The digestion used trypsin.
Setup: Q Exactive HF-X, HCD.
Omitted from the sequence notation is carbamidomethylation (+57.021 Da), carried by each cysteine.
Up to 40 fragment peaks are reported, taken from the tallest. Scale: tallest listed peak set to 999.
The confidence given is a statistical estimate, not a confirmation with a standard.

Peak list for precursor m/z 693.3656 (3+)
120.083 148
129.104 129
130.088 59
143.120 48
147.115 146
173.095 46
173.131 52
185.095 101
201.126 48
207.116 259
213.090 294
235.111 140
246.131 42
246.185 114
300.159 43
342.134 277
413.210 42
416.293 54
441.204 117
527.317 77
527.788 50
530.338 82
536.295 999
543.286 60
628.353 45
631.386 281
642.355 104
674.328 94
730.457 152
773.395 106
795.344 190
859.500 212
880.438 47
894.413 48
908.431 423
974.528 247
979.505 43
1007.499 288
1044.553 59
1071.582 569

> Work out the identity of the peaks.
147.115 y1 +K; 246.185 y2 +V; 416.293 y4 +GI; 530.338 y5 +N; 631.386 y6 +T; 730.457 y7 +V; 859.500 y8 +E; 974.528 y9 +D; 1071.582 y10 +P; 536.295 y10++; 235.111 b2 +SF; 795.344 b7; 908.431 b8 +L; 1007.499 b9 +V; 129.104 y1-H2O; 130.088 y1-NH3; 207.116 a2; 880.438 a8; 979.505 a9; 173.131 int. VT-CO; 185.095 int. PD-CO; 201.126 int. VT; 213.090 int. PD; 300.159 int. GEL; 342.134 int. PDE; 441.204 int. VPDE; 120.083 immonium F

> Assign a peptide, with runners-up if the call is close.
SFMDKGELVPDEVTNGIVK
P(correct): 99%

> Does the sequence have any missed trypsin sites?
1 missed, following K5.

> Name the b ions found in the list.
b2, b7, b8 and b9.

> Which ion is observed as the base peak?
The peak at m/z 536.295 is y10++: the last 10 residues (PDEVTNGIVK), charge 2+.

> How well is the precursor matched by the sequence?
The calculated m/z equals 693.3540; accordingly, the error equals +16.7 ppm.